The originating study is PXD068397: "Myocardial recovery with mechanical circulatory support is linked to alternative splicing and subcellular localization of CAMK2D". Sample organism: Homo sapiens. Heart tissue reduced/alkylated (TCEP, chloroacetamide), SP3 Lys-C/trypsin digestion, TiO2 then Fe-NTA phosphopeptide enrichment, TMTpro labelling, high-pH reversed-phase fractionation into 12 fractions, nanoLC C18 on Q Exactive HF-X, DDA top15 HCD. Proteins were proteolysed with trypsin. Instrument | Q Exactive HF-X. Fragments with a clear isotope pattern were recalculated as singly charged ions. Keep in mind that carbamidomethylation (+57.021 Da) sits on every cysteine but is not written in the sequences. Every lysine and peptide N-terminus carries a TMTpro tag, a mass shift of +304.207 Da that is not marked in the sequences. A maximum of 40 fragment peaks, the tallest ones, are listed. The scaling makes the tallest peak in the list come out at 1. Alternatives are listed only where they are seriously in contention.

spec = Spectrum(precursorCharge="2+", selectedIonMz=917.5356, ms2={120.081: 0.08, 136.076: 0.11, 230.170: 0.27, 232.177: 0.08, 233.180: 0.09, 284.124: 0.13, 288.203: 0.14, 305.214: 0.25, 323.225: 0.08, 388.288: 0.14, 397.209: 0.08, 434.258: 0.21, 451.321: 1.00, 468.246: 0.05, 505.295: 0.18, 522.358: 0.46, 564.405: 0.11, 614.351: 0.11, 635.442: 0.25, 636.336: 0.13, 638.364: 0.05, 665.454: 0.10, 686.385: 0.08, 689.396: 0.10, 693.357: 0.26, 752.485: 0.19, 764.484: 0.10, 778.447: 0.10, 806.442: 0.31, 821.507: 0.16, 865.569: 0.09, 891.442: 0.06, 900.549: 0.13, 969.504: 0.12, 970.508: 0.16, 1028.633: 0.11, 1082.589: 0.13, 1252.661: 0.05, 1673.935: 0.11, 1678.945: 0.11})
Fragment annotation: 451.321 [y1]; 564.405 [y2]; 665.454 [y3]; 752.485 [y4]; 865.569 [y5]; 1028.633 [y6]; 434.258 [b1]; 505.295 [b2]; 636.336 [b3]; 693.357 [b4]; 806.442 [b5]; 969.504 [b6]; 1082.589 [b7]; 1252.661 [b9-H2O]; 778.447 [a5]; 136.076 [imm(Y)]; 305.214 [intact tag]
Leading candidate: EAMGIYISTLK (firm, 99%)
Modifications: only the fixed ones | Theoretical neutral mass: 1833.0567 Da | Precursor mass error: -0.0 ppm | Intensity explained: 54% | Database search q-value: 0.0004 | From protein: Activator of 90 kDa heat shock protein ATPase homolog 1 (AHSA1, O95433) | Protein's organism: Homo sapiens